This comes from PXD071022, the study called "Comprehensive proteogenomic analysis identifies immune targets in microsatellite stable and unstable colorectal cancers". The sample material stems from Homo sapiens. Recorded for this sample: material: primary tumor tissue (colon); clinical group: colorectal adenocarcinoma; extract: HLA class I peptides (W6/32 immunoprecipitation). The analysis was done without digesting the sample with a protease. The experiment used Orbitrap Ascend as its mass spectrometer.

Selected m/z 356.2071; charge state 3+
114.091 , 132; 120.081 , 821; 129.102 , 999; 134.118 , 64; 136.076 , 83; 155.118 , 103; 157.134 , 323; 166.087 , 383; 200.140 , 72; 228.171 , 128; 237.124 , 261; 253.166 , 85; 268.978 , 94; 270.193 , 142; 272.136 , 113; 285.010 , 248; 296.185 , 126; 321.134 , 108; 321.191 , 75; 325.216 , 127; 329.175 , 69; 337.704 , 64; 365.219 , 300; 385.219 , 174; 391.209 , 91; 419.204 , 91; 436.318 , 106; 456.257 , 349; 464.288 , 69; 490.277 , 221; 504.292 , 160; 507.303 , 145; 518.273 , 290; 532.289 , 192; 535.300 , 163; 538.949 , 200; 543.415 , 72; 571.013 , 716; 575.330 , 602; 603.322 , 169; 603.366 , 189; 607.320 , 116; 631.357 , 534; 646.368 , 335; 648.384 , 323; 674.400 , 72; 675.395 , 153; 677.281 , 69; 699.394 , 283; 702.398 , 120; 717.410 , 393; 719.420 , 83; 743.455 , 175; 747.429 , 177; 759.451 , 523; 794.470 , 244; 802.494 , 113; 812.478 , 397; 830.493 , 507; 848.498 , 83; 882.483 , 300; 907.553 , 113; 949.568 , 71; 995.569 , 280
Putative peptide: AIRDFVKAF
Probability: 0.98
Mods: none
Chemical formula: C51H79N13O12
Bond coverage: 7 of 8
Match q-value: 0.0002
Organism: Homo sapiens
Precursor neutral mass: 1065.599 Da
Ion assignments: 120.081 immonium F, 157.134 a2, 166.087 y1, 237.124 y2, 365.219 y3, 385.219 internal IRD, 419.204 internal RDF, 456.257 b4, 464.288 y4, 518.273 internal RDFV, 532.289 internal IRDF, 575.330 a5, 603.322 b5, 674.400 a6, 702.398 b6, 802.494 a7, 812.478 b7-18, 830.493 b7, 882.483 y7, 995.569 y8